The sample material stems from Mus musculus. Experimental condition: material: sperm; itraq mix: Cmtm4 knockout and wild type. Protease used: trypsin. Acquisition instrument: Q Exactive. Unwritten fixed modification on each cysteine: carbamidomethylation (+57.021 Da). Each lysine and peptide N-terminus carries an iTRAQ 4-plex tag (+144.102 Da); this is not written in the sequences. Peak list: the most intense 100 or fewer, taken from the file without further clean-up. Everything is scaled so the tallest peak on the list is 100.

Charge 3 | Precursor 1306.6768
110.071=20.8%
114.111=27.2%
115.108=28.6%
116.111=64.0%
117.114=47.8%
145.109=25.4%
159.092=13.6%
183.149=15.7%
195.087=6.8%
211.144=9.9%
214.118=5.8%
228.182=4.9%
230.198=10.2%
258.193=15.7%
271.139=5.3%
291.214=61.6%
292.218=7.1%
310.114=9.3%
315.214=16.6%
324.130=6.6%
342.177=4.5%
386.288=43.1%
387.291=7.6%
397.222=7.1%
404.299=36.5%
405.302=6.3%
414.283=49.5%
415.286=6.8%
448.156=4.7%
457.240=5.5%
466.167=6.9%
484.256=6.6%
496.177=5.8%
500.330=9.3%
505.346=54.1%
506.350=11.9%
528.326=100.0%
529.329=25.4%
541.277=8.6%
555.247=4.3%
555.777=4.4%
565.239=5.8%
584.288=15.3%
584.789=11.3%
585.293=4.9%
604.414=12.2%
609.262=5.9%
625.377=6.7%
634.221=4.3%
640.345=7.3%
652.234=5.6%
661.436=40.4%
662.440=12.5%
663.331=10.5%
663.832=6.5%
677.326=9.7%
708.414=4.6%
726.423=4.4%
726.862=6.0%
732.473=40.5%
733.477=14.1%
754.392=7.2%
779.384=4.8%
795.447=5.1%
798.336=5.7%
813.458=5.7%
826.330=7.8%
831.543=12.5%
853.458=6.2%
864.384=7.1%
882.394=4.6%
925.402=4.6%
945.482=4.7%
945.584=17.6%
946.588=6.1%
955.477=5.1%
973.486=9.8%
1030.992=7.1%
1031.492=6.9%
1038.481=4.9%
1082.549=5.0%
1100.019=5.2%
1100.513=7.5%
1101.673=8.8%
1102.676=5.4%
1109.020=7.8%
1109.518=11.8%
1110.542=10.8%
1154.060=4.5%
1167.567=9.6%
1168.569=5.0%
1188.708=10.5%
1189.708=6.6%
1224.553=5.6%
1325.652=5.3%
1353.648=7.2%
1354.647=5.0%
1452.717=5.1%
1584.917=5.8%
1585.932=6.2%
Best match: LGVNPTSCHGWVLGEHGDSSVPIWSGVNVAGVTLK
Posterior probability: 0.99
Competing matches: n/a
Modified residues: only the fixed ones
Bond coverage: 24 of 34
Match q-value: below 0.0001
Taxon: Mus musculus
Neutral mass: 3917.009 Da
Order not fixed by the main ion series: L13-D18, S19-V21, P22-W24, G26-V27
Identified fragments: 110.071 immonium H, 114.111 reporter, 115.108 reporter, 116.111 reporter, 117.114 reporter, 145.109 cleaved tag, 159.092 immonium W, 183.149 internal PI-28, 195.087 internal HG, 211.144 internal PI, 214.118 internal VN, 230.198 a1, 258.193 b1, 271.139 internal GVN, 291.214 y1, 292.218 y1 13C, 310.114 internal HGD, 315.214 b2, 324.130 internal GEH, 342.177 internal NVAG, 386.288 a3, 387.291 a3 13C, 397.222 internal PIW, 404.299 y2, 405.302 y2 13C, 414.283 b3, 415.286 b3 13C, 484.256 internal PIWS, 500.330 a4, 505.346 y3, 506.350 y3 13C, 528.326 b4, 529.329 b4 13C, 541.277 internal PIWSG, 555.777 b9^2+, 584.288 b10^2+, 584.789 b10^2+ 13C, 585.293 b10^2+ 13C2, 604.414 y4, 625.377 b5, 640.345 internal PIWSGV, 661.436 y5, 662.440 y5 13C, 677.326 b11^2+, 708.414 b6-18, 726.423 b6, 726.862 b12^2+, 732.473 y6, 733.477 y6 13C, 795.447 b7-18, 813.458 b7, 831.543 y7, 945.584 y8, 946.588 y8 13C, 955.477 b8-18, 973.486 b8, 1030.992 b18^2+, 1031.492 b18^2+ 13C, 1082.549 a9, 1101.673 y10, 1102.676 y10 13C, 1109.020 b20-18^2+, 1109.518 b20-17^2+, 1110.542 b9, 1167.567 b10, 1168.569 b10 13C, 1188.708 y11, 1189.708 y11 13C, 1325.652 a11, 1353.648 b11, 1354.647 b11 13C, 1452.717 b12, 1584.917 y14, 1585.932 y14 13C